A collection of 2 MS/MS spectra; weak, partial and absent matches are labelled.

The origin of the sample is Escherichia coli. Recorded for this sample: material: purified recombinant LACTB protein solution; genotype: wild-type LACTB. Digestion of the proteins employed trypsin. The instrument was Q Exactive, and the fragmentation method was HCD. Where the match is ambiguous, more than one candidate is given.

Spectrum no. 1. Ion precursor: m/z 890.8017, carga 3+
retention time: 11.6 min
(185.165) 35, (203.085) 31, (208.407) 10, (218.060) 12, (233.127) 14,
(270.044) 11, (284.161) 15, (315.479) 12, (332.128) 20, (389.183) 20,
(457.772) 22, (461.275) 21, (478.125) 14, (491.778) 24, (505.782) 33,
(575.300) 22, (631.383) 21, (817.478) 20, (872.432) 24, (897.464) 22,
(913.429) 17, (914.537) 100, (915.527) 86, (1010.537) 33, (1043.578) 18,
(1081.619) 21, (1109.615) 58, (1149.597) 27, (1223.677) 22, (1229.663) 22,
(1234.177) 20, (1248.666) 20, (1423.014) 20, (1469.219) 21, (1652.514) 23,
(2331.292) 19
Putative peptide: AMEAPLRQIVLNCGEEPSVVANTVK with an M+2 precursor (85%)
Chemical formula: C114H194N32O37S2
Measured neutral mass: 2669.383 Da (M+2 peak)
Labelled peaks: 461.275: y4 | 631.383: y6 +VA | 817.478: y8 +SV | 914.537: y9 +P | 457.772: y9^2+ | 1043.578: y10 +E | 203.085: b2 +AM | 332.128: b3 +E | 897.464: b8 | 1010.537: b9 +I | 505.782: b9^2+ | 1109.615: b10 +V | 1081.619: a10 | 218.060: int(NC) | 284.161: int(PSV)

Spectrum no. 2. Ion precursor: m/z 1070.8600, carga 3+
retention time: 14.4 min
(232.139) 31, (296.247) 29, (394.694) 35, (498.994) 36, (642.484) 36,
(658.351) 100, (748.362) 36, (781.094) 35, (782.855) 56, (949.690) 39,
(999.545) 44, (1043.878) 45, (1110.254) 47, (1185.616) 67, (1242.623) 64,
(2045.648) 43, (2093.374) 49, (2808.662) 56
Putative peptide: EGNNLYCEVPINFAM[Oxidation]AALGGEIEVPTLDGR with an M+2 precursor (50%)
Measured neutral mass: 3209.558 Da (M+2 peak)
Labelled peaks: 232.139: y2 +GR | 658.351: y6 | 999.545: y9 +IEV | 1185.616: y11 +GE | 1242.623: y12 +G